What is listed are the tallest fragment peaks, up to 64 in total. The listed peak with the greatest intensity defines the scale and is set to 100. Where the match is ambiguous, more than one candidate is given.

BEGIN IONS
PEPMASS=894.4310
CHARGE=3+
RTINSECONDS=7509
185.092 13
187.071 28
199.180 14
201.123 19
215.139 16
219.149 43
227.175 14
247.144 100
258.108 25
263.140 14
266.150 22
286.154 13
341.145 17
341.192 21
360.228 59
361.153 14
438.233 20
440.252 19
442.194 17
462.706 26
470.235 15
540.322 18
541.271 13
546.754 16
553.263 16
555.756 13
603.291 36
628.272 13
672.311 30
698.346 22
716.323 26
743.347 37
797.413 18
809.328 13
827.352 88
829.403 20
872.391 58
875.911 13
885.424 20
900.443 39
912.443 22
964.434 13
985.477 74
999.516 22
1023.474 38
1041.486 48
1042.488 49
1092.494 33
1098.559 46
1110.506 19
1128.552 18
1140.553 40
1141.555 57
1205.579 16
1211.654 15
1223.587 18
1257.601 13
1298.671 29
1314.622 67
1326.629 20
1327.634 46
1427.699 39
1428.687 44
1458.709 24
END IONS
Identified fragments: 341.192 -> y3 | 470.235 -> y4 | 541.271 -> y5 | 672.311 -> y6 | 743.347 -> y7 | 872.391 -> y8 | 985.477 -> y9 | 1098.559 -> y10 | 1211.654 -> y11 | 1298.671 -> y12 | 1458.709 -> y13 | 827.352 -> b8 | 462.706 -> b9 2+ | 1023.474 -> b10 | 1110.506 -> b11 | 555.756 -> b11 2+ | 1223.587 -> b12 | 1092.494 -> b11-H2O | 546.754 -> b11-H2O 2+ | 1205.579 -> b12-H2O | 603.291 -> b12-H2O 2+ | 361.153 -> int(SIC(cam))
Candidate sequences: {"HTDASLSDPVSIC(cam)SLLLEAMAEHGK": "probable, 90%"}
Modified residues: carbamidomethylation on C13
Calculated monoisotopic mass: 2680.2837 Da
Mass error: -4.7 ppm
Intensity explained: 37%
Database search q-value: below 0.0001
Protein: Uncharacterized protein (NEMVEDRAFT_v1g221185, A7T238)
Protein's organism: Nematostella vectensis
Residues the ladder does not order: H1-D8, H23-K25

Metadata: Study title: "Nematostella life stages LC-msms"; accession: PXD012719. The sample under study is from Nematostella vectensis. The protease here was trypsin. Instrument: Q Exactive (fragmentation by HCD).